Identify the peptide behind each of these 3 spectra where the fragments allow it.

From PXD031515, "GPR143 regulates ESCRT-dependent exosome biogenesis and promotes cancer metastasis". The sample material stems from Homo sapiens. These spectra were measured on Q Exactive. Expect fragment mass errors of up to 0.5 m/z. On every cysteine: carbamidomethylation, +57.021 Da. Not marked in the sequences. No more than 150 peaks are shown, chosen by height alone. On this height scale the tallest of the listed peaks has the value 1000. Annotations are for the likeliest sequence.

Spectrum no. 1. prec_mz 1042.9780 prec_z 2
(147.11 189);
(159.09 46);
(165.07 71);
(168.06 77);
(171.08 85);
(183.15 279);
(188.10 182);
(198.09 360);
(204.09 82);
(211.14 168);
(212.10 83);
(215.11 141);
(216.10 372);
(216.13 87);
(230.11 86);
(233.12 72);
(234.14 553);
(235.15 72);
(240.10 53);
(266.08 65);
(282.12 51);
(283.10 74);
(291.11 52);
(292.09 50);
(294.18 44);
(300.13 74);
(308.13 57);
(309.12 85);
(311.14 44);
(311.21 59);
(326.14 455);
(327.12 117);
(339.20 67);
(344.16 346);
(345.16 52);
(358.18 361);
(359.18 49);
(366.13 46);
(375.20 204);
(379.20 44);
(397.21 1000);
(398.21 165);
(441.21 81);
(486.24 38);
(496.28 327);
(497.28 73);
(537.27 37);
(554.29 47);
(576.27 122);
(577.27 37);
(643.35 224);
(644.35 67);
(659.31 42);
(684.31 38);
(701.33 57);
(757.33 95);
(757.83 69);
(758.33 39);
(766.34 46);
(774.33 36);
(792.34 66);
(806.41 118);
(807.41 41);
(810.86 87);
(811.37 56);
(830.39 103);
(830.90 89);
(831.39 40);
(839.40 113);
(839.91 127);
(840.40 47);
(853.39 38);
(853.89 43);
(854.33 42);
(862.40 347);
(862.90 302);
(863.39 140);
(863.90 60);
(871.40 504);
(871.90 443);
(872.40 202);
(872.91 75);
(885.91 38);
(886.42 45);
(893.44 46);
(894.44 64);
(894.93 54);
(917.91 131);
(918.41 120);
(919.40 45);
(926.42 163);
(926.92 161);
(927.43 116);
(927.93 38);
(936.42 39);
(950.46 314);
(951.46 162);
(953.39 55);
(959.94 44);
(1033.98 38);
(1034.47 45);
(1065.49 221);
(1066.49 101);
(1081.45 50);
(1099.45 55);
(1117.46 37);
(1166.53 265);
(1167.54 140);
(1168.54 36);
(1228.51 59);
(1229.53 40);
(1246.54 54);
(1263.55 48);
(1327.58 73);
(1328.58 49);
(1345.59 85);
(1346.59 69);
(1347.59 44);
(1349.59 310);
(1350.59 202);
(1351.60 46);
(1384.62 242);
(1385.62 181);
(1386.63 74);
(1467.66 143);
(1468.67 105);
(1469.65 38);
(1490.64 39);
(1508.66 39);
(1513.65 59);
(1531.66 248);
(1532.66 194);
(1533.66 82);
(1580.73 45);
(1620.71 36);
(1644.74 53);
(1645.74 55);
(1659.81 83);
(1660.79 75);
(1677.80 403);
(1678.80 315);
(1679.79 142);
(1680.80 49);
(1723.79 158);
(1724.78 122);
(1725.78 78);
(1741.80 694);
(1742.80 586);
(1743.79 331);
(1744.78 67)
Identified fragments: -
Best hit: no peptide assigned

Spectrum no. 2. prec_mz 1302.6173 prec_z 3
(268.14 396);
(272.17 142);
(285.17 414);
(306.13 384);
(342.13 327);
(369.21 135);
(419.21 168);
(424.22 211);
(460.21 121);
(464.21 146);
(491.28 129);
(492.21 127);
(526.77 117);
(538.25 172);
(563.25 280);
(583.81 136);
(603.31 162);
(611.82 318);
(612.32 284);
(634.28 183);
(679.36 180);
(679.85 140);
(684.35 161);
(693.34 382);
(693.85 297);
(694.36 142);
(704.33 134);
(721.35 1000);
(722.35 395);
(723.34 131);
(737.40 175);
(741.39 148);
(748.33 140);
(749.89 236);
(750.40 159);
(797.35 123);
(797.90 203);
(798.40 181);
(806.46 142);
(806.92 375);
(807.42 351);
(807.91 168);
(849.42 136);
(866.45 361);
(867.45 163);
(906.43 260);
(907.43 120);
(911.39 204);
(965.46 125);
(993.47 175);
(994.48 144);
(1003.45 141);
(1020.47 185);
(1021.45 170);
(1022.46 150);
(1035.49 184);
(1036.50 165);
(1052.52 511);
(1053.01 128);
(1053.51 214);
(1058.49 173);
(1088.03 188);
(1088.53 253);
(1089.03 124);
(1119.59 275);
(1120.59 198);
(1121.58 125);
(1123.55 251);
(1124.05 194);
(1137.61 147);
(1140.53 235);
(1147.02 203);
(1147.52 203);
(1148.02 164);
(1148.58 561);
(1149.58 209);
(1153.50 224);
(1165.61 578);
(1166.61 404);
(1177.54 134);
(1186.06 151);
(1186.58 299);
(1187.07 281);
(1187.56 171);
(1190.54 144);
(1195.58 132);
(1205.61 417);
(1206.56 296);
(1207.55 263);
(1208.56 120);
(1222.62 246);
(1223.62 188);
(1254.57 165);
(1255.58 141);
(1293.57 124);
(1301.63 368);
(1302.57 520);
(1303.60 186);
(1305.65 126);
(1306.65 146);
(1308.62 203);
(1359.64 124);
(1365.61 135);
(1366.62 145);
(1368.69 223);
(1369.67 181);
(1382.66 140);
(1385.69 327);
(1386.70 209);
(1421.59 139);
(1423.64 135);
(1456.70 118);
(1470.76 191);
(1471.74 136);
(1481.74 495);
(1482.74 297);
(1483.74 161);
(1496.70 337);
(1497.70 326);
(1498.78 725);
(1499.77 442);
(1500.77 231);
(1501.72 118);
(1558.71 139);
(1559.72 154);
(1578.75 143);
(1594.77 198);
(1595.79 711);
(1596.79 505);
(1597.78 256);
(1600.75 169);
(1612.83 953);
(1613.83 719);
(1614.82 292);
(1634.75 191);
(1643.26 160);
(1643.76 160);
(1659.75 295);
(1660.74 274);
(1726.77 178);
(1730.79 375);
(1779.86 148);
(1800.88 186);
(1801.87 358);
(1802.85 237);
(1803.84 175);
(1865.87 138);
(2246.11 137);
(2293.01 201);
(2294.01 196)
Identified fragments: -
Best hit: no confident match

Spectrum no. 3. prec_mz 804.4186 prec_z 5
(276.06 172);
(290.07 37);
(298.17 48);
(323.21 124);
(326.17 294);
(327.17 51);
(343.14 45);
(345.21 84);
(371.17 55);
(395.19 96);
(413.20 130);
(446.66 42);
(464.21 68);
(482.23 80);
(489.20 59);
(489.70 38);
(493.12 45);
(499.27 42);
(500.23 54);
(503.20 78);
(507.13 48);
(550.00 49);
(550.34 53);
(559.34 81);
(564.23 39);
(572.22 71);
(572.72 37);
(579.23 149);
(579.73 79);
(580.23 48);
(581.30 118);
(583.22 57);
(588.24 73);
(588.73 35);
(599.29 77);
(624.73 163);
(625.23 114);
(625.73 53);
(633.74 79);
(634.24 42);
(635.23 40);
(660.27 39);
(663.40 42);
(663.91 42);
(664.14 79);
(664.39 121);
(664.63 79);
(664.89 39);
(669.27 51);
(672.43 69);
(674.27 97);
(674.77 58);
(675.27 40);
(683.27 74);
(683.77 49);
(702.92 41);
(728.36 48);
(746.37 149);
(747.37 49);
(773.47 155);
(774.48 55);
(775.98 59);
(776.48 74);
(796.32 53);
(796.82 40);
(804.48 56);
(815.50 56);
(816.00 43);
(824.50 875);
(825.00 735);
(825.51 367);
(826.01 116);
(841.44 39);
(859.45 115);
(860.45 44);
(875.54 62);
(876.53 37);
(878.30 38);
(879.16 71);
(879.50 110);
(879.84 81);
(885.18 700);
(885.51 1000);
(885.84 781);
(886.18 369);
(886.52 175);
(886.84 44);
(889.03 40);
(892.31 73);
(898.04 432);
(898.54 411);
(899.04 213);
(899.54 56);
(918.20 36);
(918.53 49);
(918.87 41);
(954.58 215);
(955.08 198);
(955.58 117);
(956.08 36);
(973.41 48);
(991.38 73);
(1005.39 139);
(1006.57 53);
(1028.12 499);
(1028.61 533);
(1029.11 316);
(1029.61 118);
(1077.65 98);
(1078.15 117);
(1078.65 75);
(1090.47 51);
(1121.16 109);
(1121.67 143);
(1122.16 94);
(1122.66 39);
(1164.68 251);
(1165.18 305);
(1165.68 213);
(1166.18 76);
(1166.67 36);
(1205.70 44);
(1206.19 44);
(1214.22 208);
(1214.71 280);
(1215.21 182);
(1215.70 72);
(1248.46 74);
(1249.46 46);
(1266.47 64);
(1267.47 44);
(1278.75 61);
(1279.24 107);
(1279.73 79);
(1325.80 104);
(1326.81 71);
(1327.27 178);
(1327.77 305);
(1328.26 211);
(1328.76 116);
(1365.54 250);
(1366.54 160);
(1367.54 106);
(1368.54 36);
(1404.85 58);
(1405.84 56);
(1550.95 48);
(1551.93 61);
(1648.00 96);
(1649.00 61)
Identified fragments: -
Best hit: not identified